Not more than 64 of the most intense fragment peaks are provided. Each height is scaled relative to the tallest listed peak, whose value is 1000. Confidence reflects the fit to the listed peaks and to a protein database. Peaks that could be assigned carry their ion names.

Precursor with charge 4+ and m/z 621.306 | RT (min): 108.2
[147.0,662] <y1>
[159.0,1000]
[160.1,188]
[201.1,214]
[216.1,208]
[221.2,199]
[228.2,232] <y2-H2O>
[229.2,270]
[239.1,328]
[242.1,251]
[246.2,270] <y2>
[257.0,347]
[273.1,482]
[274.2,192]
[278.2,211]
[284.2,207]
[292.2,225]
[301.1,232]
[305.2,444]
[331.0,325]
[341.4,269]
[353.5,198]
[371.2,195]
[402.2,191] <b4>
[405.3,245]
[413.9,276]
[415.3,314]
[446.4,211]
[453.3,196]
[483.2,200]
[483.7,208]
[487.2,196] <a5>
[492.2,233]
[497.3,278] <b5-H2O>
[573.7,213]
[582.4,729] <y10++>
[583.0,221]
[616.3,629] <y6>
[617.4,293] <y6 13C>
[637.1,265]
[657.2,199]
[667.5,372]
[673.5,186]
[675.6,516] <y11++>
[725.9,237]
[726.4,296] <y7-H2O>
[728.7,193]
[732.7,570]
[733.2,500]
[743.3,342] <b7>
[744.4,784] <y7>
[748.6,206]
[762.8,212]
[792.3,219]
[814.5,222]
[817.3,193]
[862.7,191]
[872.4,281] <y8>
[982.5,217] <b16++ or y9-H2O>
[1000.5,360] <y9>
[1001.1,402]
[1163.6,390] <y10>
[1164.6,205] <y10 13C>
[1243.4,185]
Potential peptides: {"ASQDINNYLNWYQQKPDGTVK": "99%"}
Intensity explained: 35% | Bonds covered: 10 of 20 | Precursor neutral mass: 2481.195 Da

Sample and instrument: The sample comes from Mus musculus. Digestion was done with trypsin. The fragment scans are low resolution (about ±0.5 m/z).